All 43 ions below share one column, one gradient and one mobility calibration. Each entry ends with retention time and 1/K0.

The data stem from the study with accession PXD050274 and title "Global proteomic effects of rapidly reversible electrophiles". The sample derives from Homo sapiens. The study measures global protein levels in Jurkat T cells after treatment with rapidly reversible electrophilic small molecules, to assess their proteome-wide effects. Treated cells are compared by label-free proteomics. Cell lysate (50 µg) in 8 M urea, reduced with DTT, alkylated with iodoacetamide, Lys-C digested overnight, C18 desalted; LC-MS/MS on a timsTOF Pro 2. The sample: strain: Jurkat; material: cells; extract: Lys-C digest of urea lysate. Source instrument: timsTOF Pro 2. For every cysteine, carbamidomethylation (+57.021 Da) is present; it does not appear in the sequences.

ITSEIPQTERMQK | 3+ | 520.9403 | 21.8 min | 0.754
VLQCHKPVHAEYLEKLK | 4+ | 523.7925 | 21.4 min | 0.803
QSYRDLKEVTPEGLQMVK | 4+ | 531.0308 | 30.1 min | 0.850
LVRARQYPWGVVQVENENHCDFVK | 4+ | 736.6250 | 30.9 min | 0.962
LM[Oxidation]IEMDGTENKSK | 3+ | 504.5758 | 23.4 min | 0.801
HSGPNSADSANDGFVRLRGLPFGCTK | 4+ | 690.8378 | 32.5 min | 0.927
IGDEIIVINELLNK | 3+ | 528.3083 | 47.4 min | 0.812
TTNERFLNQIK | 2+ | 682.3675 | 24.9 min | 0.965
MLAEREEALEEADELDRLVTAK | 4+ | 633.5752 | 38.9 min | 0.889
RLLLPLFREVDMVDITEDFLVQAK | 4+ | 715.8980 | 53.0 min | 0.936
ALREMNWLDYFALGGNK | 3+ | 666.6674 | 45.8 min | 0.895
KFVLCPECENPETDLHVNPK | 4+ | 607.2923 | 30.2 min | 0.876
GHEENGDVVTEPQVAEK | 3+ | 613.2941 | 21.1 min | 0.856
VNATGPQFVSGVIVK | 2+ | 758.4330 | 34.3 min | 1.008
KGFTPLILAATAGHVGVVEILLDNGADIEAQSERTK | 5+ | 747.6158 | 46.7 min | 0.985
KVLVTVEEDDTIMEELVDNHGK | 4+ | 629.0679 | 38.7 min | 0.863
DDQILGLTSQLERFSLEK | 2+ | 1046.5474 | 45.9 min | 1.241
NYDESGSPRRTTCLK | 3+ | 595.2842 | 15.9 min | 0.782
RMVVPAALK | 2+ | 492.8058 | 24.9 min | 0.897
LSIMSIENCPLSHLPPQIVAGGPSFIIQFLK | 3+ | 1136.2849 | 56.5 min | 1.080
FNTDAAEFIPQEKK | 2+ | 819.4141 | 30.4 min | 1.073
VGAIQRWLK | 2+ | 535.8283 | 28.8 min | 0.858
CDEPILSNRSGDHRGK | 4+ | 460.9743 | 15.8 min | 0.722
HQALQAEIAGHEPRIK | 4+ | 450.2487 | 23.6 min | 0.728
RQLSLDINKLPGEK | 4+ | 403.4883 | 28.7 min | 0.728
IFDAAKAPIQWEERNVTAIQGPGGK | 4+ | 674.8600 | 35.0 min | 0.916
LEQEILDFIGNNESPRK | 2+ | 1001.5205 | 38.1 min | 1.166
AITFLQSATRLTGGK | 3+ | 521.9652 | 34.9 min | 0.808
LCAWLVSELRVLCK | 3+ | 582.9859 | 44.2 min | 0.854
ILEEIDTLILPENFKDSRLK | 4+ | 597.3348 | 41.6 min | 0.848
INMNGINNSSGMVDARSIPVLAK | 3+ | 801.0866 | 35.9 min | 1.029
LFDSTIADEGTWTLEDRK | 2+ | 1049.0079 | 36.8 min | 1.194
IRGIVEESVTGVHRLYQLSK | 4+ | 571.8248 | 32.3 min | 0.835
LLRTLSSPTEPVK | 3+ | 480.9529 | 24.9 min | 0.820
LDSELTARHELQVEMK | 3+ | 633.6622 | 27.6 min | 0.877
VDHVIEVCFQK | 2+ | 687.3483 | 28.6 min | 0.946
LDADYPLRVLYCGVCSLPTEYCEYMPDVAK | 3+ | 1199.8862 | 51.0 min | 1.067
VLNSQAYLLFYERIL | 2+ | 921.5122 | 50.5 min | 1.124
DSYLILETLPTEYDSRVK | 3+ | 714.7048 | 41.3 min | 0.922
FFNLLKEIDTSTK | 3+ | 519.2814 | 40.2 min | 0.767
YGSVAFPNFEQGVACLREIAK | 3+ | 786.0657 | 44.5 min | 0.993
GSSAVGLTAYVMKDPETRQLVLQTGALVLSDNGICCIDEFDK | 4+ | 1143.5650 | 49.8 min | 1.244
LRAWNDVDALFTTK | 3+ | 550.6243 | 38.6 min | 0.763